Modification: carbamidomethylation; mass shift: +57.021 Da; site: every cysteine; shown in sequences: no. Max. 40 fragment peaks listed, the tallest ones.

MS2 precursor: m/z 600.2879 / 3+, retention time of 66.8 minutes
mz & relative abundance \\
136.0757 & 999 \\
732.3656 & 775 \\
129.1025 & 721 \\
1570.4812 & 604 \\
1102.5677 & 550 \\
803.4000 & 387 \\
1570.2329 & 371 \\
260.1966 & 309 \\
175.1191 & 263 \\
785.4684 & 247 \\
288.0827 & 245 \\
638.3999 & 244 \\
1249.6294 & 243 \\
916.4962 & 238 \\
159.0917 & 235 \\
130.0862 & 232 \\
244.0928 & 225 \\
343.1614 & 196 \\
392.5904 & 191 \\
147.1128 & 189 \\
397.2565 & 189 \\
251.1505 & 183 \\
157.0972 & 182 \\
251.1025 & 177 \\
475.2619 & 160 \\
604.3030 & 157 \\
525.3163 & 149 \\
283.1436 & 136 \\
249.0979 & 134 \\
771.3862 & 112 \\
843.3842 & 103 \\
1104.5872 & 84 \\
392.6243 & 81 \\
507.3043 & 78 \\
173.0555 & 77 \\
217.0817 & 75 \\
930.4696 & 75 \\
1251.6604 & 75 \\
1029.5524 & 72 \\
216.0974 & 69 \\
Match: VGDDYFGEMFIQHLK, almost certain
Modified residues: none; Calculated mass: 1797.8396 Da; Precursor error: +1.3 ppm; Intensity explained: 49%; Protein match: Ribokinase (G4VBK5); Protein positions: 63-77; Organism: Schistosoma mansoni; Measured neutral mass: 1797.842 Da; Order taken from the database: V1-G2, D3-Y5, G7-M9
Labelled peaks: y1 at 147.11 | y2 at 260.20 | y3 at 397.26 | y4 at 525.32 | y5 at 638.40 | y6 at 785.47 | y9 at 1102.57 | y10 at 1249.63 | b2 at 157.10 | y1-NH3 at 130.09 | y4-H2O at 507.30 | a2 at 129.10 | internal-GD at 173.06 | internal-HL at 251.15 | internal-GDD at 288.08 | Imm-Y at 136.08

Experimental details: organism=Schistosoma mansoni. Recorded for this sample: material: esophageal fragment; time: adult, 45 days after mouse infection. Enzyme: trypsin.